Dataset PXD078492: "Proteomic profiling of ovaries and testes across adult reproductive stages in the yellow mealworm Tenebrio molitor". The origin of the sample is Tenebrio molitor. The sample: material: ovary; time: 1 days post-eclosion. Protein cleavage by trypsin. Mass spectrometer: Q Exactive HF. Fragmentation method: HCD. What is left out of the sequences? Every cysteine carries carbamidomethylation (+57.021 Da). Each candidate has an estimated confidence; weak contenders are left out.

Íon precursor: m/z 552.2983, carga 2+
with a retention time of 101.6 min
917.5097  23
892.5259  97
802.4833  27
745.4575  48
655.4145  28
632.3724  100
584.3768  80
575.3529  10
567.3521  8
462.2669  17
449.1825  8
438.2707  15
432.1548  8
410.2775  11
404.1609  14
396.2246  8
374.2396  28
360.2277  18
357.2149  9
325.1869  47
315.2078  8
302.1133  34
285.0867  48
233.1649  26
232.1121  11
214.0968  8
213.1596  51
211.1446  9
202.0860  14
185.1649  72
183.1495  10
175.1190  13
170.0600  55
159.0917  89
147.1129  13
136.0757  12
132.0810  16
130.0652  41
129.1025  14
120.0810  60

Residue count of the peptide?
9 residues.

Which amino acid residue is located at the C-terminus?
K, that is, lysine.

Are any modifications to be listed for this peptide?
None to report.

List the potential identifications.
WDFAPINIK
How sure: 0.99
Competing matches: none found

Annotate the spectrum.
159.0917 is Imm-W, 584.3768 is y5, 120.0810 is Imm-F, 325.1869 is internal PIN, 302.1133 is b2, 374.2396 is y3, 655.4145 is y6, 802.4833 is y7, 917.5097 is y8, 438.2707 is internal PINI, 129.1025 is y1-H2O, 147.1129 is y1, 357.2149 is y3-NH3, 396.2246 is internal APIN, 449.1825 is b3, 567.3521 is y5-NH3
Likely interfering peptide: LVFLGLSTVR (2+), giving 175.1190 is y1, 213.1596 is b2, 360.2277 is b3, 462.2669 is y4, 575.3529 is y5, 632.3724 is y6, 745.4575 is y7, 892.5259 is y8